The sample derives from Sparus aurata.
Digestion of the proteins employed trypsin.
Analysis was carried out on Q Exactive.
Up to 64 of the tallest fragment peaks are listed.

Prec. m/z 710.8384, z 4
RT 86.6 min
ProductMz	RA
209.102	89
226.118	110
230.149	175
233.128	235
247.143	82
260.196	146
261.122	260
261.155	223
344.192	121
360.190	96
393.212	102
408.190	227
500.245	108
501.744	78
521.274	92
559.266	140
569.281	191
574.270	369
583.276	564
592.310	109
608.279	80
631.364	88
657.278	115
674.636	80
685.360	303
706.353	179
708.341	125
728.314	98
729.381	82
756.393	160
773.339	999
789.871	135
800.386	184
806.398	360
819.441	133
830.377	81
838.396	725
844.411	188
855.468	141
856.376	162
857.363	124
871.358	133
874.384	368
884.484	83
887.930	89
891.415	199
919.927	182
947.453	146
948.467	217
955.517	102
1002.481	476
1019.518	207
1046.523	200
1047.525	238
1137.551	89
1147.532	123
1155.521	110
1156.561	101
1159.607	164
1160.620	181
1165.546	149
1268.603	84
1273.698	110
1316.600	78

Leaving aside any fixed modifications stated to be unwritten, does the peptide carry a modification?
Yes. To be listed: carbamidomethylation on C14 and oxidation on M22.

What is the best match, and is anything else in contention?
#1 SADDRLDTKYPYVC[+57.0215]HAELNAIM[+15.9949]NK	0.99

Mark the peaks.
y2 261.16, y3 408.19, y4 521.27, y5 592.31, y6 706.35, y7 819.44, y9 1019.52, y11 1316.60, y12^2 708.34, y13^2 789.87, y14^2 838.40, y14^3 559.27, y15^2 919.93, b7 773.34, b8 874.38, b9 1002.48, b9^2 501.74, b10 1165.55, b10^2 583.28, b17^3 674.64, y3-64 344.19, y8-64 884.48, y9-64 955.52, y14-64^2 806.40, y15-64^2 887.93, b8-18 856.38, b8-17 857.36, b10-18 1147.53, b10-18^2 574.27, a10 1137.55, internal-HA 209.10, internal-TK 230.15, internal-YP-28 233.13, internal-YP 261.12, internal-PYV 360.19, internal-TKY 393.21, internal-DDRL 500.25, internal-PYVC[+57.0215]H 657.28, internal-PYVC[+57.0215]HA 728.31
Probably mixed in: RATVENEFVLLK (2+), giving y2 260.20, b7 800.39, b8 947.45, b9 1046.52, b10 1159.61